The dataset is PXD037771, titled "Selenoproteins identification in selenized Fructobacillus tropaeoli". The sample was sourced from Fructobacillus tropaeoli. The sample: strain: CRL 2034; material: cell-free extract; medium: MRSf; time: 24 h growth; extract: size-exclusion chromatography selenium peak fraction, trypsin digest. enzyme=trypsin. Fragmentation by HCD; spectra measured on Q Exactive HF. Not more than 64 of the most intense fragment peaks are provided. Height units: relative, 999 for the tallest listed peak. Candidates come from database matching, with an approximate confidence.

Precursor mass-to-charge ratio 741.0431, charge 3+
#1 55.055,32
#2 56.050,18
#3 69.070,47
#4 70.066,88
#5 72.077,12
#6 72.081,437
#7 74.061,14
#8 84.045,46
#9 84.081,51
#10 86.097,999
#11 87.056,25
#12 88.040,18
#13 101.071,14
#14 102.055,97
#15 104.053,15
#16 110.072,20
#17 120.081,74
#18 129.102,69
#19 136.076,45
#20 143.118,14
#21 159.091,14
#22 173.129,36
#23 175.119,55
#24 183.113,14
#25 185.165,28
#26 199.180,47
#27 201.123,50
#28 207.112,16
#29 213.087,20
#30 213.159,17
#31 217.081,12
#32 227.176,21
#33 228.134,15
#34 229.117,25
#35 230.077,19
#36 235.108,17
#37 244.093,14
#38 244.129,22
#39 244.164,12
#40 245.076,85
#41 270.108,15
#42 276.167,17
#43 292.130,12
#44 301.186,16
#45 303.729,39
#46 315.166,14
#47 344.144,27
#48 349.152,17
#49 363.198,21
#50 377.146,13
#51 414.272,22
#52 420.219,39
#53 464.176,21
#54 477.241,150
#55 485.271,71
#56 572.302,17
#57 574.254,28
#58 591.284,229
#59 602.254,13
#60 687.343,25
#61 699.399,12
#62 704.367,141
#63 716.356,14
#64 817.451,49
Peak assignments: [(72.081, "V immonium"), (74.061, "T immonium"), (84.045, "E-H2O immonium"), (84.081, "K-NH3 immonium"), (86.097, "L/I immonium"), (87.056, "N immonium"), (88.040, "D immonium"), (102.055, "E immonium"), (120.081, "F immonium"), (173.129, "LS-CO internal"), (175.119, "y1"), (183.113, "LS-H2O internal"), (185.165, "VI-CO internal"), (199.180, "IL-CO internal"), (201.123, "LS internal"), (207.112, "SF-CO internal"), (213.159, "VI internal"), (217.081, "DE-CO internal"), (227.176, "IL internal"), (228.134, "LN internal"), (229.117, "DI internal"), (230.077, "ND internal"), (235.108, "SF internal"), (244.093, "DAG internal"), (244.129, "b2"), (245.076, "DE internal"), (276.167, "y2"), (315.166, "b3"), (344.144, "DID internal"), (349.152, "SFN internal"), (363.198, "y3"), (377.146, "FND internal"), (420.219, "y4"), (464.176, "SFND internal"), (477.241, "y5"), (485.271, "b5"), (572.302, "b6"), (574.254, "y6-NH3"), (591.284, "y6"), (687.343, "y7-NH3"), (704.367, "y7"), (817.451, "y8")]
Possible identities:
1. KDAGLSFNDIDEVILNGGSTR (0.99)
Matched intensity: 85%; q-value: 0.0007; Protein match: Chaperone protein DnaK (dnaK, A0ABN9YJH5); Location: 296-316; Organism: Fructobacillus tropaeoli; Neutral mass: 2220.107 Da; Specificity: one end was not made by the enzyme; Order not shown by the fragments: K1-D2, G4-L5, F7-V13